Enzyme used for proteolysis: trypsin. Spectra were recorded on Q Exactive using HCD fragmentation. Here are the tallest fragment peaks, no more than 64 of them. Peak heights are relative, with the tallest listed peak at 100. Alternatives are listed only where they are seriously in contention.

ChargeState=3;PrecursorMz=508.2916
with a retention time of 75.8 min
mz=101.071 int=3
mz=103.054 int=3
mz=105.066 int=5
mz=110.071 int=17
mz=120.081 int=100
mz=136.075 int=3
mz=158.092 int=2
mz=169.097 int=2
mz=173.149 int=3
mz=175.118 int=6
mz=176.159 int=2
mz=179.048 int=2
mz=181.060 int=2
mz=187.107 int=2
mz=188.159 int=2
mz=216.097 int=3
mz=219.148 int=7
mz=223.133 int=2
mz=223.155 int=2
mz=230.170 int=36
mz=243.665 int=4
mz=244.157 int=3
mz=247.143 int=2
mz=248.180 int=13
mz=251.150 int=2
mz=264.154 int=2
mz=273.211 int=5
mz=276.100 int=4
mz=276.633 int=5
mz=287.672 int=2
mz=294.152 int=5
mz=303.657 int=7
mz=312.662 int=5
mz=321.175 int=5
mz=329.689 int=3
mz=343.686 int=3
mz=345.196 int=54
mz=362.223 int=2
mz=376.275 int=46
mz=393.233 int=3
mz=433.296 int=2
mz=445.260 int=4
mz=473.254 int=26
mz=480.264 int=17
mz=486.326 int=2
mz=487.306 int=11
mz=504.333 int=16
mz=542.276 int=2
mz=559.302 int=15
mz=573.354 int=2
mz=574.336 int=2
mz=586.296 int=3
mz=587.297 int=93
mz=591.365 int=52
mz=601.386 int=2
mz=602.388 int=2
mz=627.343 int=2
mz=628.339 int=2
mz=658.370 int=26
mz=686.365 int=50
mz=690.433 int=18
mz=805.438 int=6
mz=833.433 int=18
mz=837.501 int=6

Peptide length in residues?
The peptide is 9 residues long.

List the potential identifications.
[+229.1629]-DQNVFVSQK[+229.1629]
Assignment confidence: confident

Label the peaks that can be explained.
376.275 = y1 | 504.333 = y2 | 591.365 = y3 | 690.433 = y4 | 837.501 = y5 | 345.196 = b1 | 473.254 = b2 | 587.297 = b3 | 686.365 = b4 | 833.433 = b5 | 486.326 = y2-H2O | 487.306 = y2-NH3 | 244.157 = y2-NH3^2+ | 573.354 = y3-H2O | 574.336 = y3-NH3 | 287.672 = y3-NH3^2+ | 445.260 = a2 | 559.302 = a3 | 658.370 = a4 | 805.438 = a5 | 169.097 = int(VS-H2O) | 187.107 = int(VS) | 216.097 = int(SQ) | 219.148 = int(VF-CO) | 247.143 = int(VF) | 101.071 = imm. Q | 120.081 = imm. F | 230.170 = intact tag

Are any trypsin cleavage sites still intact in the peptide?
Missed cleavages: none.

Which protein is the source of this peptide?
Collagen alpha-3(VI) chain (Col6a3, E9PWQ3), residues 1845 to 1853.

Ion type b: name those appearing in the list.
b1, b2, b3, b4 and b5.

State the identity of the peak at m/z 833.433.
m/z 833.433 is labelled b5, which refers to the first 5 residues (DQNVF), charge 1+.